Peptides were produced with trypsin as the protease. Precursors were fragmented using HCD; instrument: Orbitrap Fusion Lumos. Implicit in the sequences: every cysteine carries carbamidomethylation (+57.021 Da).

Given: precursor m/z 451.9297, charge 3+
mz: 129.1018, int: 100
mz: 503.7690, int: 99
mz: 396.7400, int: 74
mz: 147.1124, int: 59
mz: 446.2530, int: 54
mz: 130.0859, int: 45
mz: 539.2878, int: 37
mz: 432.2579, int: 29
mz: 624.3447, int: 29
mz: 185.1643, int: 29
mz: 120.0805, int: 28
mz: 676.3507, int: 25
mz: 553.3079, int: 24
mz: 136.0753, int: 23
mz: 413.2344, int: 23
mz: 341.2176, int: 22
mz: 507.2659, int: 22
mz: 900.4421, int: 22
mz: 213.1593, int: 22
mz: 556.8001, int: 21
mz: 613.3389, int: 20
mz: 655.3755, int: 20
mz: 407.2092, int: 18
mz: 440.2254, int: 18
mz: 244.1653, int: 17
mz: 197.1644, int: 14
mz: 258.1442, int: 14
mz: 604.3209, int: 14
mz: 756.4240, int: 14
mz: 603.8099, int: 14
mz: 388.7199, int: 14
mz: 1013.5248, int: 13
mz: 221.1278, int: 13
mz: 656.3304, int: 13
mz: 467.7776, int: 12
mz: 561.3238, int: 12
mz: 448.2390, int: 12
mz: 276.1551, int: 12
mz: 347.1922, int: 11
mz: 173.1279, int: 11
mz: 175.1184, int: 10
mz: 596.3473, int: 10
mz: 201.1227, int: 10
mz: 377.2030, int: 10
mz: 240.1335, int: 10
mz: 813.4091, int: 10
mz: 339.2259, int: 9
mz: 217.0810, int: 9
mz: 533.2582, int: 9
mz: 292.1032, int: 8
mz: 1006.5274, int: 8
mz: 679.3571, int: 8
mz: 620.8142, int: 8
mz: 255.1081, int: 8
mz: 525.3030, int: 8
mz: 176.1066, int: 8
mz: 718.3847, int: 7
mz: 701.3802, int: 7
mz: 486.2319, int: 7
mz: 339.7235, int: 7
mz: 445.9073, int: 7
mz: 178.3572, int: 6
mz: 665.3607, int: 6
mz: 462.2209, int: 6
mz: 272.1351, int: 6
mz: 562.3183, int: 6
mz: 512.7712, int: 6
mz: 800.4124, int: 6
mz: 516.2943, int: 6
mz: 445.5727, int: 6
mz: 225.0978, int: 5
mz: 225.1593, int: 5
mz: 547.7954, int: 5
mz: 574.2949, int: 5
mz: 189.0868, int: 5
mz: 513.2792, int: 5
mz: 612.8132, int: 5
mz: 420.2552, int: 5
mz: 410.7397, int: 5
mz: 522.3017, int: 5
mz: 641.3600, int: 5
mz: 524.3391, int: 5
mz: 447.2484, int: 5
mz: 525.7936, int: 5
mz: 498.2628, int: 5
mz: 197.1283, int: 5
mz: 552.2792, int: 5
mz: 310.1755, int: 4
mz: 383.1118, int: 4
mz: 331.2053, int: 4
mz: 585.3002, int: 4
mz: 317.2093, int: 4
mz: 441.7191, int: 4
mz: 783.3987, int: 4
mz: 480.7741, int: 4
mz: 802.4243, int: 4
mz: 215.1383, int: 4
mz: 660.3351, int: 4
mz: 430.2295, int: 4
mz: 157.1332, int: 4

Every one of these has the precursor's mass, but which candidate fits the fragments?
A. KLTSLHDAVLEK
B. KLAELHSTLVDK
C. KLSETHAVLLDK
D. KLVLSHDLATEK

Answer: D

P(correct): 0.99
Fragment assignments: 147.1124 -> y1, 276.1551 -> y2, 377.2030 -> y3, 448.2390 -> y4, 561.3238 -> y5, 676.3507 -> y6, 813.4091 -> y7, 407.2092 -> y7++, 900.4421 -> y8, 1013.5248 -> y9, 507.2659 -> y9++, 556.8001 -> y10++, 613.3389 -> y11++, 129.1018 -> y1-H2O, 130.0859 -> y1-NH3, 258.1442 -> y2-H2O, 430.2295 -> y4-H2O, 441.7191 -> y8-H2O++, 498.2628 -> y9-H2O++, 547.7954 -> y10-H2O++, 225.1593 -> b2-NH3, 524.3391 -> b5-NH3, 331.2053 -> b6-NH3++, 388.7199 -> b7-NH3++, 480.7741 -> b9-NH3++, 446.2530 -> parent-NH3+++